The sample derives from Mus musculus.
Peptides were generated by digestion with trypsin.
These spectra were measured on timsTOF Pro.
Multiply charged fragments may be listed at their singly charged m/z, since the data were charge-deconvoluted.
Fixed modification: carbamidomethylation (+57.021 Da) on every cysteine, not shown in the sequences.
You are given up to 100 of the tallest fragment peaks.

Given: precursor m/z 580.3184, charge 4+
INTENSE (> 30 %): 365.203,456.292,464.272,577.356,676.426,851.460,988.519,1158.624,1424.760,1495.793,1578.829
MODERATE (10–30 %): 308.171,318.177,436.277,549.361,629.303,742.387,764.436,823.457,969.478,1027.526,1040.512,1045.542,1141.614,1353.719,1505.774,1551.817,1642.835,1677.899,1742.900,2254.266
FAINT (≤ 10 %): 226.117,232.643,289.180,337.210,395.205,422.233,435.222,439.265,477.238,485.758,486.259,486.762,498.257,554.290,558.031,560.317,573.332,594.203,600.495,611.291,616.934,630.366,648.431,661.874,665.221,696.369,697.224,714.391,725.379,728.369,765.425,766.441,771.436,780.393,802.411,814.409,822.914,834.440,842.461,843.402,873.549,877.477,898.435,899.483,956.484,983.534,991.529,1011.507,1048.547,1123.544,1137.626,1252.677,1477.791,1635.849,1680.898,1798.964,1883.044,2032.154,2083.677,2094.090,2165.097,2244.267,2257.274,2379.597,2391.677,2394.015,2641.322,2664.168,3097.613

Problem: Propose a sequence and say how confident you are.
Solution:
  RAHVIVM(ox)AATNRPNSIDPALR (firm, 99%)

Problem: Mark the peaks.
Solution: 456.292 [y4] | 771.436 [y7 +SID] | 1252.677 [y11] | 1353.719 [y12 +T] | 1424.760 [y13 +A] | 1495.793 [y14 +A] | 1642.835 [y15 +M(ox)] | 365.203 [b3 +RAH] | 464.272 [b4 +V] | 232.643 [b4++] | 577.356 [b5 +I] | 289.180 [b5++] | 676.426 [b6 +V] | 823.457 [b7 +M(ox)] | 439.265 [y4-NH3] | 554.290 [y5-NH3] | 1477.791 [y14-H2O] | 1578.829 [y15-CH4SO] | 1677.899 [y16-CH4SO] | 877.477 [b8-NH3] | 1798.964 [b17-CH4SO] | 337.210 [a3] | 436.277 [a4] | 549.361 [a5] | 648.431 [a6] | 308.171 [internal-AHV]

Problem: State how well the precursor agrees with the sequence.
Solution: By calculation the m/z is 580.3182, which means an error of +0.3 ppm.

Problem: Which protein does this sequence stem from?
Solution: Transitional endoplasmic reticulum ATPase (Vcp, Q01853), residues 338 to 358.

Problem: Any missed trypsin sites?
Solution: 1 missed, following R1.